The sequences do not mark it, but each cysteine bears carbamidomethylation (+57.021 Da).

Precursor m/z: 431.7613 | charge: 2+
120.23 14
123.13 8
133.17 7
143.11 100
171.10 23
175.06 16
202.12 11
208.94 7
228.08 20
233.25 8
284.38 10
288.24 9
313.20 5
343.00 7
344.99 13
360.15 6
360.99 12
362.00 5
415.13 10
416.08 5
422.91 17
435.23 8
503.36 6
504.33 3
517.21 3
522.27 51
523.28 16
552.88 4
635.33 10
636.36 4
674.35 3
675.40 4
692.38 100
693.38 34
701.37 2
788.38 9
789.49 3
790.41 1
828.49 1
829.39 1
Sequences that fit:
1. GLGLSFLR, probability 99%
Formula: C40H67N11O10 | Mass error: +0.9 ppm | Intensity explained: 77% | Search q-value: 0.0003 | Protein match: Mitochondrial ribosome-associated GTPase 2 (Mtg2, A2AFK4) | Species: Mus musculus | Residues the ladder does not order: G1-L2
Matched peaks: imm(F) (120.23), a(2) (143.11), b(2) (171.10), y(1) (175.06), b(3) (228.08), y(2) (288.24), a(4) (313.20), precursor-H2O++ (422.91), y(3) (435.23), y(4) (522.27), y(4) 13C (523.28), y(5) (635.33), y(5) 13C (636.36), y(6)-H2O (674.35), y(6)-NH3 (675.40), y(6) (692.38), y(6) 13C (693.38), y(7)-NH3 (788.38), y(7)-NH3 13C (789.49)

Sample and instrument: Source organism: Mus musculus. Recorded for this sample: strain: Swiss; material: brain synaptic membrane fraction; time: postnatal day 15; extract: immunoprecipitation, on-bead tryptic digest. Protein digestion was performed with trypsin. Measured on Orbitrap Fusion Lumos (HCD). MS2 resolution: low (0.5 m/z tolerance).